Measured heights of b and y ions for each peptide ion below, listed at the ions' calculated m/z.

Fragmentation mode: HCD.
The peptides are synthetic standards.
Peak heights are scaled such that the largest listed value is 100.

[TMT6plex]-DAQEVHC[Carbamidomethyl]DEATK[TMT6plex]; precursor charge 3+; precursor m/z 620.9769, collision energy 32
(1089.520,7) "y(7)";(952.461,81) "y(6)";(909.463,18) "b(6)";(792.430,55) "y(5)";(772.404,100) "b(5)";(758.867,9) "y(11)^2+";
(743.328,7) "b(11)^2+";(692.804,23) "b(10)^2+";(677.403,32) "y(4)";(673.335,83) "b(4)";(657.285,44) "b(9)^2+";(594.798,35) "y(8)^2+";
(592.764,56) "b(8)^2+";(548.361,43) "y(3)";(545.263,70) "y(7)^2+";(544.293,14) "b(3)";(535.250,29) "b(7)^2+";(477.323,43) "y(2)";
(476.734,6) "y(6)^2+";(455.235,59) "b(6)^2+";(416.234,4) "b(2)";(376.276,22) "y(1)";(345.197,7) "b(1)"

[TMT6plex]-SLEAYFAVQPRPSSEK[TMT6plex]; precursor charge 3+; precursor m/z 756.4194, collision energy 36
(1474.822,13) "y(11)";(1327.753,13) "y(10)";(1256.716,8) "y(9)";(1238.662,21) "b(9)";(1157.648,11) "y(8)";(1110.603,34) "b(8)";
(1029.589,26) "y(7)";(1011.535,79) "b(7)";(976.028,32) "y(15)^2+";(946.491,13) "b(15)^2+";(940.498,47) "b(6)";(919.486,34) "y(14)^2+";
(854.965,45) "y(13)^2+";(838.454,8) "b(13)^2+";(819.446,26) "y(12)^2+";(793.429,97) "b(5)";(776.435,100) "y(5)";(746.411,34) "b(11)^2+";
(737.914,21) "y(11)^2+";(679.382,16) "y(4)";(664.380,18) "y(10)^2+";(630.366,63) "b(4)";(628.862,8) "y(9)^2+";(592.350,21) "y(3)";
(579.327,5) "y(8)^2+";(559.329,63) "b(3)";(515.298,26) "y(7)^2+";(505.318,13) "y(2)";(430.286,29) "b(2)";(388.721,13) "y(5)^2+";
(376.276,82) "y(1)";(317.202,55) "b(1)"

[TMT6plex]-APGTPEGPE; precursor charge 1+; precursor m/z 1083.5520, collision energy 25
(936.499,1) "b(8)";(839.446,11) "b(7)";(783.352,100) "y(8)";(782.425,25) "b(6)";(629.278,3) "y(6)";(556.329,49) "b(4)";
(528.230,25) "y(5)";(455.282,3) "b(3)";(302.135,2) "y(3)";(301.207,20) "b(1)"

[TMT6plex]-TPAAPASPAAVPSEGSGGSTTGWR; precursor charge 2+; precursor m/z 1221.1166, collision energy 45
(1871.888,1) "y(20)";(1616.766,3) "y(17)";(1448.676,2) "y(15)";(1377.639,2) "y(14)";(1278.571,16) "y(13)";(1181.518,2) "y(12)";
(1094.486,2) "y(11)";(1064.594,2) "b(10)";(993.557,2) "b(9)";(965.444,15) "y(10)";(936.448,1) "y(20)^2+";(908.422,3) "y(9)";
(825.467,4) "b(7)";(821.390,5) "y(8)";(764.369,3) "y(7)";(738.435,7) "b(6)";(707.347,3) "y(6)";(667.398,3) "b(5)";
(620.315,4) "y(5)";(570.345,36) "b(4)";(519.267,7) "y(4)";(499.308,64) "b(3)";(428.271,6) "b(2)";(418.220,10) "y(3)";
(361.198,4) "y(2)";(331.218,100) "b(1)";(175.119,27) "y(1)"

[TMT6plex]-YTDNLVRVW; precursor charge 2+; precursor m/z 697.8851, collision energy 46
(1002.537,5) "y(8)";(935.504,9) "b(6)";(901.489,6) "y(7)";(836.435,30) "b(5)";(786.462,28) "y(6)";(723.351,100) "b(4)";
(672.419,4) "y(5)";(609.308,85) "b(3)";(559.335,4) "y(4)";(494.281,11) "b(2)";(460.267,7) "y(3)";(393.234,22) "b(1)";
(304.166,5) "y(2)";(205.097,10) "y(1)"

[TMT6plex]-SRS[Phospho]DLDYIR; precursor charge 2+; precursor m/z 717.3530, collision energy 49
(794.404,2) "y(6)";(679.377,14) "y(5)";(566.293,3) "y(4)";(473.303,7) "b(2)";(451.266,58) "y(3)";(378.168,5) "b(4)^2+";
(317.202,16) "b(1)";(288.203,10) "y(2)";(175.119,100) "y(1)"

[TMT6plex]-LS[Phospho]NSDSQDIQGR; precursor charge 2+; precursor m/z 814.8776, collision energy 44
(1119.503,3) "y(10)";(1005.460,3) "y(9)";(918.428,2) "y(8)";(826.355,2) "b(5)";(803.401,38) "y(7)";(716.369,3) "y(6)";
(588.310,9) "y(5)";(473.283,100) "y(4)";(360.199,17) "y(3)";(343.254,34) "b(1)";(232.140,22) "y(2)";(175.119,47) "y(1)"

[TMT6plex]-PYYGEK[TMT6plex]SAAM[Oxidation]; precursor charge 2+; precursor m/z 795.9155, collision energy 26
(1283.704,3) "b(7)";(1264.608,4) "y(9)";(1196.672,3) "b(6)";(1101.545,9) "y(8)";(938.481,16) "y(7)";(839.414,17) "b(5)";
(752.417,13) "y(5)";(713.393,100) "b(9)^2+";(710.371,5) "b(4)";(677.874,48) "b(8)^2+";(653.350,16) "b(3)";(642.355,16) "b(7)^2+";
(598.839,15) "b(6)^2+";(490.286,15) "b(2)";(327.223,2) "b(1)";(237.090,3) "y(2)";(166.053,2) "y(1)"

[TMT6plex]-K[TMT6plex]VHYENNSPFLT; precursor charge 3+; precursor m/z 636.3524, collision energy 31
(894.496,2) "b(11)^2+";(837.954,72) "b(10)^2+";(764.420,15) "b(9)^2+";(715.893,100) "b(8)^2+";(686.497,2) "b(2)";(672.377,35) "b(7)^2+";
(615.356,13) "b(6)^2+";(587.428,2) "b(1)";(558.334,24) "b(5)^2+";(493.813,6) "b(4)^2+";(477.271,11) "y(4)";(412.281,6) "b(3)^2+";
(233.150,13) "y(2)";(120.066,7) "y(1)"

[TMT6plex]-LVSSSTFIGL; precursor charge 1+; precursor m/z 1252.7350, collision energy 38
(1121.640,2) "b(9)";(1064.619,5) "b(8)";(951.535,19) "b(7)";(804.466,41) "b(6)";(703.419,38) "b(5)";(616.387,27) "b(4)";
(529.355,37) "b(3)";(442.323,60) "b(2)";(343.254,100) "b(1)"

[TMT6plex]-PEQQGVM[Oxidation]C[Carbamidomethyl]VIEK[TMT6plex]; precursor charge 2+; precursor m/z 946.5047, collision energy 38
(1180.627,2) "y(8)";(1175.539,2) "b(8)";(1015.508,2) "b(7)";(877.501,16) "y(5)";(868.473,43) "b(6)";(769.404,39) "b(5)";
(717.471,18) "y(4)";(712.383,39) "b(4)";(618.402,36) "y(3)";(584.324,50) "b(3)";(505.318,55) "y(2)";(456.266,75) "b(2)";
(376.276,100) "y(1)";(327.223,2) "b(1)"

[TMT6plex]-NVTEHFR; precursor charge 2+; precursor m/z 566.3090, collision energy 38
(810.431,28) "b(5)";(788.405,13) "y(6)";(689.337,13) "y(5)";(673.372,100) "b(4)";(588.289,6) "y(4)";(544.329,25) "b(3)";
(479.253,8) "b(6)^2+";(459.246,50) "y(3)";(443.282,23) "b(2)";(405.719,51) "b(5)^2+";(344.213,36) "b(1)";(322.187,15) "y(2)";
(175.119,73) "y(1)"

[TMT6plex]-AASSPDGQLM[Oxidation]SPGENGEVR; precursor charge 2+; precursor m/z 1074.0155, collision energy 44
(1056.552,10) "b(9)";(944.443,28) "y(9)";(943.468,35) "b(8)";(857.411,64) "y(8)";(815.410,16) "b(7)";(760.358,5) "y(7)";
(758.388,51) "b(6)";(574.294,32) "y(5)";(546.308,64) "b(4)";(460.251,15) "y(4)";(459.276,75) "b(3)";(372.244,80) "b(2)";
(301.207,100) "b(1)";(274.187,60) "y(2)";(175.119,67) "y(1)"